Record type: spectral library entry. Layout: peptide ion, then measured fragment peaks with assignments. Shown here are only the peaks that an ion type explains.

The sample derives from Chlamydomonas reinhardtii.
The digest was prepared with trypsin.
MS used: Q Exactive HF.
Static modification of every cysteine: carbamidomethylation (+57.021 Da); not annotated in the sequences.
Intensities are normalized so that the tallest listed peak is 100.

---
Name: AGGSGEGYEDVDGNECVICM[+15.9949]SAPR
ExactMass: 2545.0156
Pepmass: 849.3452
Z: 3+
mz_array: [133.0431, 175.1192, 255.1452, 272.1718, 287.0996, 301.1152, 343.2085, 369.1554, 416.1411, 430.2407, 441.1718, 459.1830, 465.1615, 498.1950, 513.2797, 577.2791, 661.2646, 673.3069, 679.2636, 705.2977, 737.3046, 786.3936, 790.3007, 808.3052, 885.4623, 923.3401, 949.4652, 1004.3913, 1022.3978, 1045.4879, 1109.4923, 1137.4366, 1174.5262]
intensity_array: [2, 3, 2, 20, 2, 2, 7, 3, 3, 14, 6, 4, 1, 7, 6, 19, 25, 65, 14, 2, 78, 100, 9, 5, 42, 14, 43, 10, 8, 49, 31, 13, 20]
annotation: ["immonium C(cam)", "y(1)", "y(2)-17", "y(2)", "internal-DGN", "internal-GNE", "y(3)", "y(6)(2+)", "internal-DGNE", "y(4)", "b(6)-18", "b(6)", "internal-GYED", "b(7)-18", "y(5)-64", "y(5)", "b(8)-18", "y(6)-64", "b(8)", "y(12)(2+)", "y(6)", "y(7)-64", "b(9)-18", "b(9)", "y(8)-64", "b(10)", "y(8)", "b(11)-18", "b(11)", "y(9)-64", "y(9)", "b(12)", "y(10)-64"]
P(correct): 0.99